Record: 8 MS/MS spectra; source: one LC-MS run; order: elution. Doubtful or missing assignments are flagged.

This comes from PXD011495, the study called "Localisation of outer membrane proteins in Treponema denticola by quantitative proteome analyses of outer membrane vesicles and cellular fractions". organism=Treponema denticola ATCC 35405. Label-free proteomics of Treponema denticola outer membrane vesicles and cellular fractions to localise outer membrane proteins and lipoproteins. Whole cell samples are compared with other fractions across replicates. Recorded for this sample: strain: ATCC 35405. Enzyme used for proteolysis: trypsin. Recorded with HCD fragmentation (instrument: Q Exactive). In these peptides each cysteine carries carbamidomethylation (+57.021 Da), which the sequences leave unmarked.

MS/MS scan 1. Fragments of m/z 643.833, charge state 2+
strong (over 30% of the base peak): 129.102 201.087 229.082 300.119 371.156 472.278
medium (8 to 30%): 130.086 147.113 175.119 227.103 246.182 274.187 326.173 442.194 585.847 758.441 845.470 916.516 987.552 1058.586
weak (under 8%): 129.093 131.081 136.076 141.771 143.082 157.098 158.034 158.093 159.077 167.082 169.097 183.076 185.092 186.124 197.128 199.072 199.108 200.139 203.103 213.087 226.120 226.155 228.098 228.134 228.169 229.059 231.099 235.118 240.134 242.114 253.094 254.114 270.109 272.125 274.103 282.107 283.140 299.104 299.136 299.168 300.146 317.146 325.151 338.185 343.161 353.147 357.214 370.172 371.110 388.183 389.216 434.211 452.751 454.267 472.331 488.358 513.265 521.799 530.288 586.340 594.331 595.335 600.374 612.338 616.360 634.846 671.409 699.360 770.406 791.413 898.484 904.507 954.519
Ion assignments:
147.113,y1 +K
246.182,y2 +V
472.278,y4 +PE
600.374,y5 +K
671.409,y6 +A
758.441,y7 +S
845.470,y8 +S
916.516,y9 +A
987.552,y10 +A
1058.586,y11 +A
229.082,b2 +(+26.02)-SD
300.119,b3 +A
371.156,b4 +A
442.194,b5 +A
129.102,y1-H2O
130.086,y1-NH3
228.169,y2-H2O
357.214,y3-H2O
454.267,y4-H2O
282.107,b3-H2O
353.147,b4-H2O
201.087,a2
272.125,a3
343.161,a4
131.081,internal AS-CO
143.082,internal AA
159.077,internal AS
199.108,internal PE-CO
200.139,internal AK
226.155,internal KP
227.103,internal PE
317.146,internal AASS
326.173,internal PEV
Proposed peptide: (+26.02)-SDAAASSAKPEVK
Reliability: 90%
Measured neutral mass: 1285.651 Da
Residues whose order the peaks leave open: S1-D2, P10-E11

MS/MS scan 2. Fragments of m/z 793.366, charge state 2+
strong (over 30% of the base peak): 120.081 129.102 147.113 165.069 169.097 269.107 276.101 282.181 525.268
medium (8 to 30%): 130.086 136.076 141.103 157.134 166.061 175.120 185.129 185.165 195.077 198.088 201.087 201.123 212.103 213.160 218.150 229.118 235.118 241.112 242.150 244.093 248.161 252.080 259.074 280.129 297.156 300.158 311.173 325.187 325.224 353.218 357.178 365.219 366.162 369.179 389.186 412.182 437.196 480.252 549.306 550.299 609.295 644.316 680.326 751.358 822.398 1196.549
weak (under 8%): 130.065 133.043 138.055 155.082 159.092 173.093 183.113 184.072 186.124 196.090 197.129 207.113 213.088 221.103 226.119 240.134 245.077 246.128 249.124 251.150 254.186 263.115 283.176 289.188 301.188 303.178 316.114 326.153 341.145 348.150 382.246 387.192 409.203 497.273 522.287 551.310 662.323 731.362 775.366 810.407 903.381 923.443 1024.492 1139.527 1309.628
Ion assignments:
147.113,y1 +K
218.150,y2 +A
365.219,y3 +F
480.252,y4 +D
609.295,y5 +E
680.326,y6 +A
751.358,y7 +A
822.398,y8 +A
923.443,y9 +T
1024.492,y10 +T
1139.527,y11 +D
1196.549,y12 +G
1309.628,y13 +L
276.101,b2 +M(+15.99)Q
389.186,b3 +L
129.102,y1-H2O
130.086,y1-NH3
201.123,y2-NH3
662.323,y6-H2O
212.103,b2-CH4SO
259.074,b2-NH3
325.187,b3-CH4SO
316.114,internal AED
120.081,Imm-F
Proposed peptide: M(+15.99)QLGDTTAAAEDFAK with an M+1 precursor
Reliability: 99%
Measured neutral mass: 1584.717 Da (M+1 peak)
Residues whose order the peaks leave open: M1-Q2

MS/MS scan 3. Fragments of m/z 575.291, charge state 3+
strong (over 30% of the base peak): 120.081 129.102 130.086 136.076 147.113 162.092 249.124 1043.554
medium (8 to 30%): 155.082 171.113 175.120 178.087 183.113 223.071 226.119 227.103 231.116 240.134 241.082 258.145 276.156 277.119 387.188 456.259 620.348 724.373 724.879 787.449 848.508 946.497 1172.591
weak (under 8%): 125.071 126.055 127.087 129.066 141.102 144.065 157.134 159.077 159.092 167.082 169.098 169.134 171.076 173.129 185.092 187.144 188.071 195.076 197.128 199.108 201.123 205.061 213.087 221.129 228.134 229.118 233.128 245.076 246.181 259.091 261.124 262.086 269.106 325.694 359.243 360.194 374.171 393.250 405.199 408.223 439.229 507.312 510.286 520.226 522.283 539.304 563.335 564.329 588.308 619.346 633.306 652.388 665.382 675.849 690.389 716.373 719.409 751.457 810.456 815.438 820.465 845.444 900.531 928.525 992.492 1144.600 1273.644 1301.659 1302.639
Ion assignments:
147.113,y1 +K
276.156,y2 +E
405.199,y3 +E
520.226,y4 +D
633.306,y5 +L
675.849,y11^2+
724.373,y12^2+ +P
277.119,b2 +(+26.02)-YS
374.171,b3 +P
992.492,b8
129.102,y1-H2O
130.086,y1-NH3
258.145,y2-H2O
387.188,y3-H2O
1301.659,b11-H2O
1302.639,b11-NH3
162.092,a1
249.124,a2
167.082,internal SP-H2O
171.113,internal PT-CO
185.092,internal SP
199.108,internal PT
201.123,internal LD-CO
229.118,internal LD
233.128,internal PY-CO
241.082,internal EE-H2O
245.076,internal DE
259.091,internal EE
261.124,internal PY
360.194,internal PYV
456.259,internal PTTR
588.308,internal PYVLD
716.373,internal PTTRPY
136.076,Imm-Y
724.879,y12^2+ iso1
Proposed peptide: (+26.02)-YSPTTRPYVLDEEK
Reliability: 85%
Measured neutral mass: 1722.851 Da
Residues whose order the peaks leave open: Y1-S2, T4-Y8

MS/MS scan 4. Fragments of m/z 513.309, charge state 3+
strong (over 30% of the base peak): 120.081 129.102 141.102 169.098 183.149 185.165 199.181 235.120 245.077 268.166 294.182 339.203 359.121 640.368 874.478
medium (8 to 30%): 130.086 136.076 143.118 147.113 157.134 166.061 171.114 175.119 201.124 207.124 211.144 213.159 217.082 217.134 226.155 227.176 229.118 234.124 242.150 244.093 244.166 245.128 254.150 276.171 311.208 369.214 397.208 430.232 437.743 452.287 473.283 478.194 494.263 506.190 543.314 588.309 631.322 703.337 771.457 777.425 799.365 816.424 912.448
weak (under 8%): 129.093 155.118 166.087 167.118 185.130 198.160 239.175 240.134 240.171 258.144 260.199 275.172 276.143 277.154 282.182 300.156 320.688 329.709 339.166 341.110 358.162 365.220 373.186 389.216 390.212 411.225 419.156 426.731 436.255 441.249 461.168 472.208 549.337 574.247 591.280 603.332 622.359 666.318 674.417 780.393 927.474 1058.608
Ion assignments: no ion series assigned
Proposed peptide: unknown
Measured neutral mass: 1536.905 Da

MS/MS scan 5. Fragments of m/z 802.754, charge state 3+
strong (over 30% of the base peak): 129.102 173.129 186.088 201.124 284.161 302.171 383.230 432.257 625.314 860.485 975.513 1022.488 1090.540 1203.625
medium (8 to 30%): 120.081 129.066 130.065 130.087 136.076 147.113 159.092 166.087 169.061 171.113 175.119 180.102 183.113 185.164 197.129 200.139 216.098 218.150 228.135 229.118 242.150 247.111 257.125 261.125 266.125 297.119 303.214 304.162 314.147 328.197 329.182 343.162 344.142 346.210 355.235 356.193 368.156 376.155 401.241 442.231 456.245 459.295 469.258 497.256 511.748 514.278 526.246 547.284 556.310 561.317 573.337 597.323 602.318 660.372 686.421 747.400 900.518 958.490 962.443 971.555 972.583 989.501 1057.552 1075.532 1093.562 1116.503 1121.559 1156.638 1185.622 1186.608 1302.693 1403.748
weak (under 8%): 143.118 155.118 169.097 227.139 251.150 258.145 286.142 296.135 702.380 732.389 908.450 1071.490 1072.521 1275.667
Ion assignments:
147.113,y1 +K
218.150,y2 +A
346.210,y3 +Q
459.295,y4 +I
573.337,y5 +N
686.421,y6 +I
900.518,y8 +VD
971.555,y9 +A
1156.638,y11 +GQ
247.111,b2 +VM(+15.99)
497.256,b4 +IH
625.314,b5 +Q
908.450,b7 +PW
1022.488,b9 +GG
511.748,b9^2+
1121.559,b10 +V
129.102,y1-H2O
130.087,y1-NH3
200.139,y2-H2O
201.124,y2-NH3
328.197,y3-H2O
329.182,y3-NH3
556.310,y5-NH3
183.113,b2-CH4SO
561.317,b5-CH4SO
958.490,b9-CH4SO
1185.622,b11-CH4SO
469.258,a4
597.323,a5
1093.562,a10
257.125,internal GQA
286.142,internal AVD
314.147,internal QGQ
343.162,internal DIN
356.193,internal NIQ
442.231,internal VDIN
456.245,internal DINI
526.246,internal M(+15.99)IHQ
159.092,Imm-W
Proposed peptide: VM(+15.99)IHQPWGGVQGQAVDINIQAK with an M+1 precursor
Reliability: 98%
Measured neutral mass: 2405.240 Da (M+1 peak)
Residues whose order the peaks leave open: V1-M2, I3-H4, P6-W7, G12-Q13, V15-D16

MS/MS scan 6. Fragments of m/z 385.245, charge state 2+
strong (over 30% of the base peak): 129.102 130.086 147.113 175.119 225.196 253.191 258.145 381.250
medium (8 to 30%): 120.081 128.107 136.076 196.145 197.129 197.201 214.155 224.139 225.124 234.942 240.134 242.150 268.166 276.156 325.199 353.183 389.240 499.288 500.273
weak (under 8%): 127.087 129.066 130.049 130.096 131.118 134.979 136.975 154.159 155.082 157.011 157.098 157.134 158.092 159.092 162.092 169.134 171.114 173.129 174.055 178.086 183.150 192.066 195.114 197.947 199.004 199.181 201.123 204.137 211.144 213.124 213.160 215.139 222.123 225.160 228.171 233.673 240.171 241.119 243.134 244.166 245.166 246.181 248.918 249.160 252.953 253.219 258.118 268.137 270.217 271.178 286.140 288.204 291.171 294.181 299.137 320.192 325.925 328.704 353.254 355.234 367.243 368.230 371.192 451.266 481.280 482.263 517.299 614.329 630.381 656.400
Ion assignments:
147.113,y1 +K
276.156,y2 +E
389.240,y3 +L
630.381,y6 +AAV
211.144,b2 +(+26.02)-IA
381.250,b4 +AV
129.102,y1-H2O
130.086,y1-NH3
258.145,y2-H2O
183.150,a2
353.254,a4
242.150,internal AAV
355.234,internal AAVL
Proposed peptide: (+26.02)-IAAVLEK
Reliability: 65%
Other candidates: LVPALEK - 25%
Measured neutral mass: 768.475 Da

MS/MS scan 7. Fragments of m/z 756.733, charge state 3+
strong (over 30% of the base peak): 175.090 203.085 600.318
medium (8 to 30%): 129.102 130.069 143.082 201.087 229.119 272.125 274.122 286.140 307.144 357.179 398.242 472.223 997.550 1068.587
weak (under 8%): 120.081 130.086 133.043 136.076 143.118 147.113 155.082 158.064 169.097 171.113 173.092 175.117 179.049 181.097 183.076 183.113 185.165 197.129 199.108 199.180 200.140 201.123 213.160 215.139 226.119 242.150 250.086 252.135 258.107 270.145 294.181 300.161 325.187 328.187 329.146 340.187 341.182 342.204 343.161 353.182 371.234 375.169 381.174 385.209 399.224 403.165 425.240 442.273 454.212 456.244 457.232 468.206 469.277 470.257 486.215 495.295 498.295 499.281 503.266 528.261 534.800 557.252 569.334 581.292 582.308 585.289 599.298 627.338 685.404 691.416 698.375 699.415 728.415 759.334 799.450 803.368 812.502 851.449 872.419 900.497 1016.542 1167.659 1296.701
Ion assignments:
147.113,y1 +K
307.144,y2 +C
503.266,y4 +PV
252.135,y4^2+
600.318,y5 +P
728.415,y6 +K
799.450,y7 +A
900.497,y8 +T
997.550,y9 +P
499.281,y9^2+
1068.587,y10 +A
534.800,y10^2+
1167.659,y11 +V
1296.701,y12 +E
203.085,b2 +MA
274.122,b3 +A
403.165,b4 +E
759.334,b8
872.419,b9 +L
129.102,y1-H2O
130.086,y1-NH3
175.090,a2
375.169,a4
143.082,internal AA
143.118,internal GL-CO
155.082,internal TA-H2O
169.097,internal AP
171.113,internal GL
173.092,internal TA
181.097,internal PT-H2O
183.076,internal AE-H2O
185.165,internal LV-CO
197.129,internal PV
199.108,internal PT
200.140,internal AK
201.087,internal AE
201.123,internal LD-CO
213.160,internal LV
229.119,internal LD
242.150,internal AGL
258.107,internal EAG
270.145,internal APT
272.125,internal AAE
286.140,internal GLD
294.181,internal PPV
328.187,internal DLV
329.146,internal AEAG
341.182,internal APTA
342.204,internal LDL
343.161,internal AAEA
357.179,internal AGLD
398.242,internal PTAK
399.224,internal GLDL
454.212,internal PPVC
457.232,internal DLVE
495.295,internal PTAKP
133.043,Imm-C(cam)
Proposed peptide: MAAEAGLDLVEVAPTAKPPVCK with an M+1 precursor
Reliability: 99%
Measured neutral mass: 2267.177 Da (M+1 peak)
Residues whose order the peaks leave open: M1-A2, A5-D8, P19-V20

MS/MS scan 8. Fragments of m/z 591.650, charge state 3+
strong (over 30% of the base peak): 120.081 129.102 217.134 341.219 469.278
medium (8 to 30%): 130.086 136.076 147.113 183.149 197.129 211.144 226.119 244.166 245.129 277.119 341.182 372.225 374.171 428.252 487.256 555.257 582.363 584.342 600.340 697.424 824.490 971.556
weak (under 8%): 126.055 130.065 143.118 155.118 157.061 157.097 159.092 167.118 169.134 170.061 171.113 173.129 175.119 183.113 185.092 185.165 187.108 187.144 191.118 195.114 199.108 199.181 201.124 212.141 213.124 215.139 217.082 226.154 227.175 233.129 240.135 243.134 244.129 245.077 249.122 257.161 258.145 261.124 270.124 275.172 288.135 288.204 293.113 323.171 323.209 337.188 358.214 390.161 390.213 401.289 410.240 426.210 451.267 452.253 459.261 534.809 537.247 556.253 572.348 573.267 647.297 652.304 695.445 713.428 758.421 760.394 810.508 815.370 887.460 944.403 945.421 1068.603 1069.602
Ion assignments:
147.113,y1 +K
244.166,y2 +P
341.219,y3 +P
171.113,y3^2+
428.252,y4 +S
584.342,y6 +GV
697.424,y7 +L
810.508,y8 +I
600.340,y11^2+ +PYE
573.267,b4
129.102,y1-H2O
130.086,y1-NH3
226.154,y2-H2O
323.209,y3-H2O
410.240,y4-H2O
426.210,b3-H2O
555.257,b4-H2O
652.304,b5-H2O
815.370,b6-H2O
288.135,a2
226.119,internal GVS-H2O
244.129,internal GVS
341.182,internal GVSP
136.076,Imm-Y
159.092,Imm-W
Proposed peptide: EWKEPYEILGVSPPK with an M+1 precursor
Reliability: 98%
Measured neutral mass: 1771.928 Da (M+1 peak)
Residues whose order the peaks leave open: E1-E4, P5-E7, G10-V11